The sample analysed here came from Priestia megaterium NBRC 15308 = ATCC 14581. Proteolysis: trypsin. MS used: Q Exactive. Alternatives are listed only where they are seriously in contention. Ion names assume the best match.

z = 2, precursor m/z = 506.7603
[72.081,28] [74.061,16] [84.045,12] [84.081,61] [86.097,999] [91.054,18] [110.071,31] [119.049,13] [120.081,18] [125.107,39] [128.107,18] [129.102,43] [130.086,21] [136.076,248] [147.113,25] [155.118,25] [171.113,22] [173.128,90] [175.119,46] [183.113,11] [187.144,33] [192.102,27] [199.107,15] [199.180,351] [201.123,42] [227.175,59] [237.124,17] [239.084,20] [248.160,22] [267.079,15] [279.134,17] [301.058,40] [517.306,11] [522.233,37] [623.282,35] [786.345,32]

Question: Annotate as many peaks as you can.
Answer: y(1) +R = 175.119, y(4) +SME = 522.233, y(5) +T = 623.282, y(6) +Y = 786.345, b(2) +LL = 227.175, a(2) = 199.180, immonium T = 74.061, immonium E-H2O = 84.045, immonium L/I = 86.097, immonium Y = 136.076

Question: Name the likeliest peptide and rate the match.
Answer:
* LLYTSMER (firm, 98%)

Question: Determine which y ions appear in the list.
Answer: y1, y4, y5 and y6.

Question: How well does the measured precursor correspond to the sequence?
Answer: m/z (calc) = 506.7602; error = +0.1 ppm.

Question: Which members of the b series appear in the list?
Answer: b2.